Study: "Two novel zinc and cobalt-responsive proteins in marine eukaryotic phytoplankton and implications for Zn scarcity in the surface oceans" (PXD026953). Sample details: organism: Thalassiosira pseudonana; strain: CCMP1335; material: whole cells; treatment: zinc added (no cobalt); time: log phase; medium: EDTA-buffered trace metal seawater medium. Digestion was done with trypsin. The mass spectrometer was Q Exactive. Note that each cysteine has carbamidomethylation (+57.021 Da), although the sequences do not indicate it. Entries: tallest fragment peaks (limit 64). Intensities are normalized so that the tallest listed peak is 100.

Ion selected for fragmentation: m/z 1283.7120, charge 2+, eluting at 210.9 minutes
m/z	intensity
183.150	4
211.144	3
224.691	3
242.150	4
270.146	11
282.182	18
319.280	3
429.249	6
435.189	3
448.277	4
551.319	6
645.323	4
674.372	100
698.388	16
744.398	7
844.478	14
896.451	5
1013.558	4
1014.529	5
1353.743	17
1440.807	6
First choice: (+42.01)-AGVPIAFSEVLNLQQLGIPETSIK
Estimated probability: 0.90
Lower-ranked matches: -
Modified residues: acetylation on the N-terminus; Chemical formula: C117H192N28O36; Calculated mass: 2565.4054 Da; Share of listed intensity explained: 91%; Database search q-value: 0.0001; Observed mass: 2565.409 Da; Stretches of unproven order: A1-V3, P4-A6, S8-L11, N12-L13, Q14-L16, G17-I18, P19-E20, T21-K24
Ions assigned: y6 674.372; int. PIA 282.182; b13 1353.743; b7 698.388; y8 844.478; b3 270.146; y13 1440.807; b6 551.319; int. PIAF 429.249; b9-H2O 896.451; y4 448.277; int. PI-CO 183.150; int. PIAFSE 645.323; a3 242.150; int. AFSE 435.189; int. PI 211.144